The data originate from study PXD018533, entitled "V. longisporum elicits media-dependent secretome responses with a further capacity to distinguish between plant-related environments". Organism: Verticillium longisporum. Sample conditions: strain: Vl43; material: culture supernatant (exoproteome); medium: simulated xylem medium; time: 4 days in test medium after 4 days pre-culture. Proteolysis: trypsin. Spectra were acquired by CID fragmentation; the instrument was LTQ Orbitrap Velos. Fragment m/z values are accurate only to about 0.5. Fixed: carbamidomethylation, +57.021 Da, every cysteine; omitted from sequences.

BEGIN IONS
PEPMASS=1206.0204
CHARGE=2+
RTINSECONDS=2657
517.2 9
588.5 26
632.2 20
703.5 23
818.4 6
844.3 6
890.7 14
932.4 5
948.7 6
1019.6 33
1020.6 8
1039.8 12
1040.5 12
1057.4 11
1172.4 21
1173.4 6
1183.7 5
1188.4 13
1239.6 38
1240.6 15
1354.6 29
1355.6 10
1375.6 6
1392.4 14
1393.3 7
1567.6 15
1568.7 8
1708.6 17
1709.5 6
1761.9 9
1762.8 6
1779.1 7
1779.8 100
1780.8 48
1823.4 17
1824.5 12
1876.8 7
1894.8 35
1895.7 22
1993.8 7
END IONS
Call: GCDAIDPDNVDGYSNDN[Deamidated]GIGLTK - near certain
Elemental formula: C98H151N27O42S
Calculated monoisotopic mass: 2410.0231 Da
Precursor error: +1.3 ppm
Explained intensity: 93%
Backbone bonds with an ion: 12 of 22
Protein match: alpha-galactosidase (BN1708_001584, A0A0G4L416)
Taxon: Verticillium longisporum
Residues the ladder does not order: G1-D3, A4-I5, P7-D8, N9-V10, G12-Y13, G18-I19, G20-K23
Peak identities: 517.2 = b5, 588.5 = y6, 632.2 = b6, 703.5 = y7, 818.4 = y8, 844.3 = b8, 890.7 = y17++, 932.4 = y9, 1019.6 = y10, 1020.6 = y10 isotope, 1039.8 = y20++, 1057.4 = b10, 1172.4 = b11, 1173.4 = b11 isotope, 1239.6 = y12, 1240.6 = y12 isotope, 1354.6 = y13, 1355.6 = y13 isotope, 1375.6 = b13-NH3, 1392.4 = b13, 1393.3 = b13 isotope, 1567.6 = y15, 1568.7 = y15 isotope, 1708.6 = b16, 1709.5 = b16 isotope, 1761.9 = y17-H2O, 1779.8 = y17, 1780.8 = y17 isotope, 1823.4 = b17, 1824.5 = b17 isotope, 1876.8 = y18-H2O, 1894.8 = y18, 1895.7 = y18 isotope, 1993.8 = b19